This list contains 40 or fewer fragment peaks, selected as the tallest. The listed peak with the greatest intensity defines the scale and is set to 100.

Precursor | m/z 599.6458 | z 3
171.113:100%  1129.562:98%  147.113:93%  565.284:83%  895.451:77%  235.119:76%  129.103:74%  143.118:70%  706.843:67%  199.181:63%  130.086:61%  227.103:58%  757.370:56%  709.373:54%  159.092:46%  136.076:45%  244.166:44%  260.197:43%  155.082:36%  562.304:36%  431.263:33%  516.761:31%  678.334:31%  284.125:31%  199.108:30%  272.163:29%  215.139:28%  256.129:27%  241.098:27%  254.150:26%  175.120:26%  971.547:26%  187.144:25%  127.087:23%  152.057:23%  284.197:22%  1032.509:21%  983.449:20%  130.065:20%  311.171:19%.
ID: IGLTGPEPHWFMGNLK (confident, 99%)
Calculated monoisotopic mass: 1795.9080 Da
Error: +4.2 ppm
Bond coverage: 12 of 15
Protein match: Cytochrome P450 (cyp-25a2, Q27476)
Explained peaks:
171.113:100%[b2]  1129.562:98%[y9]  147.113:93%[y1]  565.284:83%[y9^2]  895.451:77%[y7]  235.119:76%[int PH]  129.103:74%[y1-H2O]  143.118:70%[a2]  706.843:67%[y12^2]  199.181:63%[unassigned]  130.086:61%[y1-NH3]  227.103:58%[int PE]  757.370:56%[y13^2]  709.373:54%[y6]  159.092:46%[immonium W]  136.076:45%[unassigned]  244.166:44%[unassigned]  260.197:43%[y2]  155.082:36%[int GP]  562.304:36%[y5]  431.263:33%[y4]  516.761:31%[y8^2]  678.334:31%[y11^2]  284.125:31%[int GPE]  199.108:30%[int PE-CO]  272.163:29%[int GLT]  215.139:28%[int LT]  256.129:27%[int TGP]  241.098:27%[unassigned]  254.150:26%[int GLT-H2O]  175.120:26%[unassigned]  971.547:26%[unassigned]  187.144:25%[int LT-CO]  127.087:23%[int GP-CO]  152.057:23%[unassigned]  284.197:22%[b3]  1032.509:21%[y8]  983.449:20%[unassigned]  130.065:20%[unassigned]  311.171:19%[unassigned].

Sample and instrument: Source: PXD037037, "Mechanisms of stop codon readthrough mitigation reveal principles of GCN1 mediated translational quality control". Species in the dataset: Caenorhabditis elegans and Homo sapiens. The peptides come from proteins digested with trypsin. Peptides were fragmented with HCD and the spectra were recorded on Q Exactive HF.